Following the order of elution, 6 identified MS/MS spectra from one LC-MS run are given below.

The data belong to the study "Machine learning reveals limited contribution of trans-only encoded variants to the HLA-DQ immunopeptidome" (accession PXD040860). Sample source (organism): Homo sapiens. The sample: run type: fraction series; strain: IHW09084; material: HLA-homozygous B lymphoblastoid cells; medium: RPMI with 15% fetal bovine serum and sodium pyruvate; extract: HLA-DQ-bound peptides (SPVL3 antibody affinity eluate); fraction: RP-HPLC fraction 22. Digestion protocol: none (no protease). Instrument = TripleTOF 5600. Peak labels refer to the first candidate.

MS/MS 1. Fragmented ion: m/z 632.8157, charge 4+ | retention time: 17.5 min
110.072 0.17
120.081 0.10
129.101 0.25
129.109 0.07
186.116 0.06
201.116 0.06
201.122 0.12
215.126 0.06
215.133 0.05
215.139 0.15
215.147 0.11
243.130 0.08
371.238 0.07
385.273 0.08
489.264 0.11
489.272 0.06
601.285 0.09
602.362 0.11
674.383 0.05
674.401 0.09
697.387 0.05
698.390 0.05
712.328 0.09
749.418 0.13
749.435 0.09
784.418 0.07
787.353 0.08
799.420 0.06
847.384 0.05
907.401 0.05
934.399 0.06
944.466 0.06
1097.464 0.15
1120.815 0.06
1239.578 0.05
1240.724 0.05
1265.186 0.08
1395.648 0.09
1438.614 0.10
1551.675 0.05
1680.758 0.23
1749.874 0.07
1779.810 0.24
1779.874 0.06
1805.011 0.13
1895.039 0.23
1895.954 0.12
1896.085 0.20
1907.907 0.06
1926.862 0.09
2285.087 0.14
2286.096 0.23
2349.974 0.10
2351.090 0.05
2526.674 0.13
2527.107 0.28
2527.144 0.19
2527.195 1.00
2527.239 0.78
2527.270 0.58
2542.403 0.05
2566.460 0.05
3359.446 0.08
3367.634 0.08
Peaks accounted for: 110.072 imm(H), 120.081 imm(F), 215.139 a(2)+, 243.130 b(2)+, 489.264 y(5)+, 489.272 y(9)++, 602.362 y(6)+, 712.328 b(12)++, 749.418 y(7)+, 1680.758 b(14)+, 1779.810 b(15)+, 1926.862 b(16)+, 2286.096 y(20)+
Hits:
  LEM[+15.9949]DGHLNRGFHQEVFLGKDLG	0.90
Molecular formula: C111H170N32O34S | Residues whose order the peaks leave open: L1-E2, M3-H12, G18-G22

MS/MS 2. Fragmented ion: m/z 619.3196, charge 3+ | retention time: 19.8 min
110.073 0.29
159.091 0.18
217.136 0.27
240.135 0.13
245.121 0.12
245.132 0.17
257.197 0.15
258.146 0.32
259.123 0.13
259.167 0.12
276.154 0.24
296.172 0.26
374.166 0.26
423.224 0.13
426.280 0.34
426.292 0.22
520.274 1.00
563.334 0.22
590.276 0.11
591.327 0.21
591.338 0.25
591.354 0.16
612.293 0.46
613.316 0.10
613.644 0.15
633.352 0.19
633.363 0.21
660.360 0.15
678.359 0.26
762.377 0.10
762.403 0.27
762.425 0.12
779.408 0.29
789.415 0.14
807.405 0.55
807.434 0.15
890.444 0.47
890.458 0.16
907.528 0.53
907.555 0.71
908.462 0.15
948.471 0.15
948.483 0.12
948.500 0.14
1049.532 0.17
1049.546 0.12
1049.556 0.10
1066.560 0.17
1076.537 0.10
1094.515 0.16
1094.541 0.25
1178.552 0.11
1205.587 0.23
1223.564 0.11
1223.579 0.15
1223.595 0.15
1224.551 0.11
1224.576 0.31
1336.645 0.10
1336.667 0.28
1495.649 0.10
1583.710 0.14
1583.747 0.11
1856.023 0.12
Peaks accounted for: 110.073 imm(H), 159.091 imm(W), 258.146 y(2)-H2O+, 276.154 y(2)+, 296.172 b(5)++, 423.224 y(3)+, 520.274 y(4)+, 591.338 b(5)+, 612.293 b(10)++, 613.316 parent-H2O+++, 613.644 parent-NH3+++, 633.363 y(5)+, 660.360 b(6)-H2O+, 678.359 b(6)+, 762.403 y(6)+, 807.405 b(7)+, 890.444 b(8)-H2O+, 908.462 b(8)+, 948.483 y(7)+, 1049.532 y(8)+, 1076.537 b(9)-H2O+, 1094.541 b(9)+, 1205.587 b(10)-H2O+, 1223.579 b(10)+, 1336.667 b(11)+
Hits:
  RPSLHSETWEIPFEK	0.99
Molecular formula: C85H126N22O25 | Residues whose order the peaks leave open: R1-H5, E14-K15

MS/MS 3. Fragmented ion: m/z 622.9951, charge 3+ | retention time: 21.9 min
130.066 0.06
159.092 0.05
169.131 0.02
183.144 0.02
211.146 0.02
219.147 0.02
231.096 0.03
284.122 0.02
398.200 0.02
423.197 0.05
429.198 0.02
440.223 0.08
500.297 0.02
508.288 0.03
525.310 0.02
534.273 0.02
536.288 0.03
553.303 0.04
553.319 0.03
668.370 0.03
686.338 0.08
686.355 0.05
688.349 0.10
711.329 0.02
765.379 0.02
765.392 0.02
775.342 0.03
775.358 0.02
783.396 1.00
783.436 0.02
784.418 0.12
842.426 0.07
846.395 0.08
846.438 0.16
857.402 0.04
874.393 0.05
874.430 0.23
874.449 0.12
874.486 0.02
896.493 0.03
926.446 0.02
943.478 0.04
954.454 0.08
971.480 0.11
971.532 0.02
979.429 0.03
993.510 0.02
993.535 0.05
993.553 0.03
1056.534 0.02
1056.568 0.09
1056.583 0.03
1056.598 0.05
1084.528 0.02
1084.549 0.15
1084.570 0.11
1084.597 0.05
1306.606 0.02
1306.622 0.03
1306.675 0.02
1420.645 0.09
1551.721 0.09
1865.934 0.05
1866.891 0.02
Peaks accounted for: 159.092 imm(W), 219.147 a(2)+, 231.096 y(2)+, 284.122 internal PGE, 429.198 b(7)-NH3++, 440.223 internal PGER, 534.273 b(9)-NH3++, 686.355 y(6)+, 688.349 b(6)+, 765.392 y(7)-H2O+, 783.396 y(7)+, 846.438 a(7)+, 857.402 b(7)-NH3+, 874.430 b(7)+, 896.493 y(8)+, 954.454 b(8)-NH3+, 971.480 b(8)+, 993.535 y(9)+, 1056.568 a(9)+, 1084.570 b(9)+
Hits:
  VFRNGNWPIPGERIPD	0.90
Molecular formula: C85H127N25O23 | Residues whose order the peaks leave open: V1-N6, G11-I14, P15-D16

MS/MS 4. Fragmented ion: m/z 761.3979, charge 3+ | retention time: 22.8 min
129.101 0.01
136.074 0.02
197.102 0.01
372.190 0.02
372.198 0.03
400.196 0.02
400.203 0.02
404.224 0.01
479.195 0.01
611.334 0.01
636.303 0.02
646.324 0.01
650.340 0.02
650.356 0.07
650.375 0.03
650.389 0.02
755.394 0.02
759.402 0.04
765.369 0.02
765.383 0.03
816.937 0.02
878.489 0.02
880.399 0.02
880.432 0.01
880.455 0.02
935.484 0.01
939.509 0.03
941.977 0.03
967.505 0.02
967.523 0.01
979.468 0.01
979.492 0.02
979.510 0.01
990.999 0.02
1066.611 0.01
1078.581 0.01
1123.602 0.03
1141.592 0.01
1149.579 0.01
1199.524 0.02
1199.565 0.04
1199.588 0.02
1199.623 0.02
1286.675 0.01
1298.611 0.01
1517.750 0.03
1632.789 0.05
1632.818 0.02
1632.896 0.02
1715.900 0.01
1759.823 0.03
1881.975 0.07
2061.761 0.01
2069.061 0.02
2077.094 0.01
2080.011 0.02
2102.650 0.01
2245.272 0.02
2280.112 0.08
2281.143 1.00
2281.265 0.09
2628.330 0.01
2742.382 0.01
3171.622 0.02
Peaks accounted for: 136.074 imm(Y), 197.102 b(2)-NH3+, 372.198 a(4)+, 400.196 b(4)+, 404.224 y(3)-NH3+, 650.356 y(5)+, 755.394 parent-H2O+++, 759.402 b(14)++, 765.383 y(6)+, 880.432 y(7)+, 941.977 y(16)++, 967.505 b(9)-NH3+, 979.492 y(8)+, 1123.602 b(11)-NH3+, 1141.592 parent++, 1199.565 y(10)+, 1286.675 b(12)-NH3+, 1632.818 b(15)+, 2069.061 y(18)+
Hits:
  GRGEPRFIAVGYVDDTQFVR	0.90
Molecular formula: C102H156N30O30 | Residues whose order the peaks leave open: G1-R2, G3-E4, P5-V10, G11-Y12, T16-R20

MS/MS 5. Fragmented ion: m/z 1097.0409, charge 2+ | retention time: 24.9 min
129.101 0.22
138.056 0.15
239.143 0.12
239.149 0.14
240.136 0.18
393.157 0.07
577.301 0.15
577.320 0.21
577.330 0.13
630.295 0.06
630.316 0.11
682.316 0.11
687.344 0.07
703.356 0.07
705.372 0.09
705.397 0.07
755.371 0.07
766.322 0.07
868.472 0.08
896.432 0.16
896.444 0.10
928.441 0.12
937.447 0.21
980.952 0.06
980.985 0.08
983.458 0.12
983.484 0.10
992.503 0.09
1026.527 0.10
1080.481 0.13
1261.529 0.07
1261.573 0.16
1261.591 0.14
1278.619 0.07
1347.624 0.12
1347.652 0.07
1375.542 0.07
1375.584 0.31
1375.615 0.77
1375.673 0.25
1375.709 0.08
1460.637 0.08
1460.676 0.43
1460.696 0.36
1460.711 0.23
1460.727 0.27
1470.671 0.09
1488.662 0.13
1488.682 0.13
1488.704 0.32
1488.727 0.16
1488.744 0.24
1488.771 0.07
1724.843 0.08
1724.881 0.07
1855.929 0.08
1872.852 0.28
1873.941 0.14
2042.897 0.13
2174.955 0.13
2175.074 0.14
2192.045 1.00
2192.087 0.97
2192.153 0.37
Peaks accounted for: 577.320 y(5)+, 682.316 b(6)+, 705.372 y(6)+, 766.322 b(7)-NH3+, 896.444 b(8)+, 928.441 b(16)-H2O++, 937.447 b(16)++, 980.952 b(17)++, 983.484 b(9)+, 1080.481 b(10)-H2O+, 1261.573 b(11)+, 1347.624 a(12)+, 1375.615 b(12)+, 1460.696 a(13)+, 1470.671 b(13)-H2O+, 1488.704 b(13)+, 1724.881 y(15)+
Hits:
  [-17.0265]-QLEDGRTLSDYNIQKESTL	0.99
Molecular formula: C93H149N25O36 | Residues whose order the peaks leave open: Q1-D4, G5-R6, T7-L8, D10-Y11, K15-E16, T18-L19

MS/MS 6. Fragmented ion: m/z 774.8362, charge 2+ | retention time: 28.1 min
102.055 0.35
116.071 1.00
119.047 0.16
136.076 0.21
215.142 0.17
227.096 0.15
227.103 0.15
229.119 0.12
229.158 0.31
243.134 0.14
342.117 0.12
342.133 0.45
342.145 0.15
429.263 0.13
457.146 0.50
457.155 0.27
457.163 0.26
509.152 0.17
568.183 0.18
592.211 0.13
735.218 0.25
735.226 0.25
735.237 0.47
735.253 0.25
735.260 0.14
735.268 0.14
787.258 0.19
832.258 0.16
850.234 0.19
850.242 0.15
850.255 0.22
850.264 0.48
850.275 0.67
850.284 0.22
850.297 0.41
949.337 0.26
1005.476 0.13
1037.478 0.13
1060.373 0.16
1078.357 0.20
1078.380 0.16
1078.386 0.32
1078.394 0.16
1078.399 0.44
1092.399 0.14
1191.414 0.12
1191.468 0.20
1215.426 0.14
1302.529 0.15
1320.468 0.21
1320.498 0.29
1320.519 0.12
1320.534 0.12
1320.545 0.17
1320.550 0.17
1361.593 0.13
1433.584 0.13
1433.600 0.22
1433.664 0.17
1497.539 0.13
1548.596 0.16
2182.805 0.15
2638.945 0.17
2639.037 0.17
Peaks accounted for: 102.055 imm(E), 116.071 y(1)+, 136.076 imm(Y), 215.142 a(2)+, 229.158 y(2)+, 243.134 b(2)+, 1092.399 b(9)+, 1191.468 b(10)+, 1320.519 b(11)+, 1433.600 b(12)+
Hits:
  IEPEDDYDDVEIP	0.90
Molecular formula: C67H97N13O29 | Residues whose order the peaks leave open: I1-E2, P3-D9